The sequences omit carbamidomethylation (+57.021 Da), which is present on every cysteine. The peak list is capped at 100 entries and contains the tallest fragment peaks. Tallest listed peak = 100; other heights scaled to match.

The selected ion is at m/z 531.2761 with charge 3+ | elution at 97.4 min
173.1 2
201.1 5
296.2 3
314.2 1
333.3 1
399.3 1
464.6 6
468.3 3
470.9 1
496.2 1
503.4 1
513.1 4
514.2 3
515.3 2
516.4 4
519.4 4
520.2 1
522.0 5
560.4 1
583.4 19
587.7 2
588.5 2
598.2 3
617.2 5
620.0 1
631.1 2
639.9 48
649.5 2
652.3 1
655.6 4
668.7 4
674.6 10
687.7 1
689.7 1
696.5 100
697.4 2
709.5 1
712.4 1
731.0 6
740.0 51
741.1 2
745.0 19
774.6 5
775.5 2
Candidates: {"LSILDDNFNHIYK": "99%"}
Modifications: none | Calculated mass: 1590.8042 Da | Share of listed intensity explained: 70% | From protein: Uncharacterized protein (NWMN_2405, A0A0H3KAI5)
Fragment matches: 696.5 y11 2+, 740.0 y12 2+, 639.9 y10 2+, 583.4 y9 2+, 674.6 y5, 201.1 b2, 296.2 b3-H2O, 468.3 y7 2+, 173.1 a2

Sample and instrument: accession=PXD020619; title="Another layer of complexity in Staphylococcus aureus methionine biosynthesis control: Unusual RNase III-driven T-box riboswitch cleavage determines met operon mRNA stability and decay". The sample under study is from Staphylococcus aureus subsp. aureus str. Newman. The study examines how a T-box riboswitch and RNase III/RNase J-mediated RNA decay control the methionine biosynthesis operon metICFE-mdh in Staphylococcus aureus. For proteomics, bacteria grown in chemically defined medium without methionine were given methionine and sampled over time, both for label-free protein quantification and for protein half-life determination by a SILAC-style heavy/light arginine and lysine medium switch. Protein digestion was performed with trypsin. Fragmentation | CID. Low-resolution MS/MS; allow 0.5 m/z on fragment masses.